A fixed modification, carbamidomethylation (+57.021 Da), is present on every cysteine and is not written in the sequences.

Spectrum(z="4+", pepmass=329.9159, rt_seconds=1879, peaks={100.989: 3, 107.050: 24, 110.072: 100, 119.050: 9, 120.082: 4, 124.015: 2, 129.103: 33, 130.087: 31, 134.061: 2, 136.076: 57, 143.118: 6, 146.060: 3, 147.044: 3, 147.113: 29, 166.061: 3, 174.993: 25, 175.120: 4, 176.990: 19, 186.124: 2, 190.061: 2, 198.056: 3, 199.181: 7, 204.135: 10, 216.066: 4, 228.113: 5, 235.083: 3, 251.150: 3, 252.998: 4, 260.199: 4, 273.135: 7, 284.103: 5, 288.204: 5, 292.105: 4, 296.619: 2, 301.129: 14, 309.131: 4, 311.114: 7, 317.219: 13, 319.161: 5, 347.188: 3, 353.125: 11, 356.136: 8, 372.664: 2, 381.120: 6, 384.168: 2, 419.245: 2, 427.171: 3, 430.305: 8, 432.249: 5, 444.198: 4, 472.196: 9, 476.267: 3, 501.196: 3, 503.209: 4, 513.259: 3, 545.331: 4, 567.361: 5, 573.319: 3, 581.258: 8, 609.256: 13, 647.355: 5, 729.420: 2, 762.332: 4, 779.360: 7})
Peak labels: 147.113: y1 +K; 260.199: y2 +L; 317.219: y3 +G; 430.305: y4 +L; 567.361: y5 +H; 129.103: y1-H2O; 130.087: y1-NH3; 251.150: int. HL; 273.135: int. YH-CO; 301.129: int. YH; 309.131: int. GNH; 472.196: int. HYGN; 110.072: imm. H; 136.076: imm. Y
Best candidate: DYHYGNHLGLK 99%
Chemical formula: C60H85N17O17
Calculated mass: 1315.6309 Da
Error: +2.7 ppm
Backbone bonds with an ion: 5 of 10
Source protein: Flagellar filament outer layer protein FlaA (FUT82_03555, A0A0B7GZY4)

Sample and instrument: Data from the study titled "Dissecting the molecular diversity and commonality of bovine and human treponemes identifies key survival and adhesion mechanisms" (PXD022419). Sample conditions: material: cell pellet. The proteins were cleaved with trypsin. Instrument: Q Exactive.